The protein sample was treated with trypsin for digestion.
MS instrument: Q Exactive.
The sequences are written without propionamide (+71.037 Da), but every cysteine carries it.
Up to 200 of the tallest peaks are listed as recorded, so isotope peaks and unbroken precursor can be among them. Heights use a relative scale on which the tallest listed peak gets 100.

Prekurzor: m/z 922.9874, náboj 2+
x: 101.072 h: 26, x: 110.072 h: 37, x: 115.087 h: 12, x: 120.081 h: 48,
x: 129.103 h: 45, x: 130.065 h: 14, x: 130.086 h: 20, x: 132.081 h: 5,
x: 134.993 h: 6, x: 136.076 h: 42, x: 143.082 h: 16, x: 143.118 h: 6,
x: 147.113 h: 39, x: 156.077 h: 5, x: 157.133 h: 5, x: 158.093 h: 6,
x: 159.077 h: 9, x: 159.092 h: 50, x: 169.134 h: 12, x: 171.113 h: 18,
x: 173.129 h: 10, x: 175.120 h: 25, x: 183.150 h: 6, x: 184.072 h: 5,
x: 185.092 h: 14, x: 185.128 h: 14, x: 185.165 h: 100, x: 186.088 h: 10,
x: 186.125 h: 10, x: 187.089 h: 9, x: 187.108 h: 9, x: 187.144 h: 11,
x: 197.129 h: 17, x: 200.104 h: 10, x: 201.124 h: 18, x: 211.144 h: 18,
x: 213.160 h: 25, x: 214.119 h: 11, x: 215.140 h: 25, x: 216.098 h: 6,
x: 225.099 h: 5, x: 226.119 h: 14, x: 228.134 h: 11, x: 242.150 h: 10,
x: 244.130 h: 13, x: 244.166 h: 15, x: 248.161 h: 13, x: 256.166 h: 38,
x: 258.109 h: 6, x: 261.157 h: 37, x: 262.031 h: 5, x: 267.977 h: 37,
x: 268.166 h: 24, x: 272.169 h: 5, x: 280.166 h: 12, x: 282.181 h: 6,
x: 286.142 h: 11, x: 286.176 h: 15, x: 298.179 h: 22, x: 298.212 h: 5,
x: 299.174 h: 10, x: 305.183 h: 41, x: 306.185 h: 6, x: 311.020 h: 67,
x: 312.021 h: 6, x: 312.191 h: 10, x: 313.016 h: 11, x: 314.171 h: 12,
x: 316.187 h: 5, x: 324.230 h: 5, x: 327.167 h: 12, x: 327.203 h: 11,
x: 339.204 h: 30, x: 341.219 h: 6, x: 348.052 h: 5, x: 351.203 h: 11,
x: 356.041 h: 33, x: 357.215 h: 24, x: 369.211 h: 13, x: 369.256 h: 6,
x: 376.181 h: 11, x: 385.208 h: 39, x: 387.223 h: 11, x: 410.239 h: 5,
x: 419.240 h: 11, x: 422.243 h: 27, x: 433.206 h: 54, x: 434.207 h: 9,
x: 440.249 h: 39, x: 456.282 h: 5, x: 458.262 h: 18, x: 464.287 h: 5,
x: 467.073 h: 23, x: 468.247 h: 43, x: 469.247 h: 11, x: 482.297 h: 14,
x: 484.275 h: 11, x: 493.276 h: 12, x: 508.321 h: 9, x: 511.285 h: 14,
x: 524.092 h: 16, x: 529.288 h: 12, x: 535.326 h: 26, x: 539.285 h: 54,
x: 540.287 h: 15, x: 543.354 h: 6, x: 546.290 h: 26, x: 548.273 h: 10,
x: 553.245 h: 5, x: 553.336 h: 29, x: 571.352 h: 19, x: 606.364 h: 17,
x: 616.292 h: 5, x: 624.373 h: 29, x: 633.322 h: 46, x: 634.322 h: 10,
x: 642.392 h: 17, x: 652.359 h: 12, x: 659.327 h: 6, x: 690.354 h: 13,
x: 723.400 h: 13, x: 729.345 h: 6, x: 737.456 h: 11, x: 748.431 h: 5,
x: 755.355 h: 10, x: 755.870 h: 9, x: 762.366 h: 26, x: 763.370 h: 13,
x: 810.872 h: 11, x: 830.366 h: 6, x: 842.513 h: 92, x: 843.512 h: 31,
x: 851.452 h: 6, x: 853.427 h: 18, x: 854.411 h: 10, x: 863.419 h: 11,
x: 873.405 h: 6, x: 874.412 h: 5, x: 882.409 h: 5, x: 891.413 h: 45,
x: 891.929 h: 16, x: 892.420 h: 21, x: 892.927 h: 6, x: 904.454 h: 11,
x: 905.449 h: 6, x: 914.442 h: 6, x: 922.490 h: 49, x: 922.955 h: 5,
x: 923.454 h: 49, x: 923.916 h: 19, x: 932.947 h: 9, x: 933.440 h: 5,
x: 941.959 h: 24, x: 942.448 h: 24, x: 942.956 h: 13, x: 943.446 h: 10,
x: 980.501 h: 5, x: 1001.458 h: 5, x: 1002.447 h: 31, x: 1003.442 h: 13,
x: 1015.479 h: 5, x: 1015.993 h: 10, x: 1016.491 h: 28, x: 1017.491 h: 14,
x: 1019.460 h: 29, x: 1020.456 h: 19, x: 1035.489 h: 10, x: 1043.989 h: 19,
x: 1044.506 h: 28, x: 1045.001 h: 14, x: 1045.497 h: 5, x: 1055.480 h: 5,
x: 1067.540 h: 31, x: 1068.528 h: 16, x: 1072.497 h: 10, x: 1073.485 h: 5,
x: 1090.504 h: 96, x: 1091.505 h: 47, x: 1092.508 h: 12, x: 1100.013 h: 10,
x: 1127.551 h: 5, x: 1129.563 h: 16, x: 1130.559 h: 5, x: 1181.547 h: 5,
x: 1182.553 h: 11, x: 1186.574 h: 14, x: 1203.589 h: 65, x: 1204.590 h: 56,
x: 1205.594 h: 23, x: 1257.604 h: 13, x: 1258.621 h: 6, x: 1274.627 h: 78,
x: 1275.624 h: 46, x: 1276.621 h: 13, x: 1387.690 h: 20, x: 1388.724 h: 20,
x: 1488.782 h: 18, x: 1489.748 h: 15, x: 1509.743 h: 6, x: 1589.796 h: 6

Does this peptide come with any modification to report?
No, none to report.

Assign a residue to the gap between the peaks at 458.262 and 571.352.
The spacing of 113.090 matches leucine or isoleucine (L/I), whose residue mass is 113.084.

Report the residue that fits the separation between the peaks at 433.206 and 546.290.
The gap comes to 113.084. The residue that fits is leucine or isoleucine (L/I), residue mass 113.084.

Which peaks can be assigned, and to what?
y1 = 147.11, y2 = 261.16, y3 = 376.18, y4 = 433.21, y5 = 546.29, y6 = 633.32, y7 = 762.37, y8 = 891.41, y9 = 1019.46, y10 = 1090.50, y11 = 1203.59, y12 = 1274.63, y15 = 1589.80, b2 = 143.08, b3 = 256.17, b4 = 357.22, b5 = 458.26, b6 = 571.35, y1-18 = 129.10, y1-17 = 130.09, y2-17 = 244.13, y6-17 = 616.29, y8-18 = 873.41, y9-18 = 1001.46, y9-17 = 1002.45, y10-18 = 1072.50, y10-17 = 1073.49, y12-17 = 1257.60, b4-18 = 339.20, b5-18 = 440.25, b6-18 = 553.34, b7-18 = 624.37, b8-18 = 737.46, a2 = 115.09, a6 = 543.35, int ALT-18 = 268.17, int LGD = 286.14, int ALT = 286.18, int LTT-18 = 298.18, int LAL = 298.21, int LTT = 316.19, int ALTT = 387.22, imm Q = 101.07, y4 isotope = 434.21, y6 isotope = 634.32, y7 isotope = 763.37, y8-18 isotope = 874.41, y8 isotope = 892.42, y9-17 isotope = 1003.44, y9 isotope = 1020.46, y10 isotope = 1091.51, y10 2nd isotope = 1092.51, y11 isotope = 1204.59, y11 2nd isotope = 1205.59, y12 isotope = 1275.62, y12 2nd isotope = 1276.62

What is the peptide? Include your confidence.
1. AALTTLALAQEESLGDNK (99%)

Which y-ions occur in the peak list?
y1, y2, y3, y4, y5, y6, y7, y8, y9, y10, y11, y12 and y15.

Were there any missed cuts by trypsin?
None present.

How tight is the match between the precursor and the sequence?
Error in ppm: +4.1 (calculated m/z 922.9836).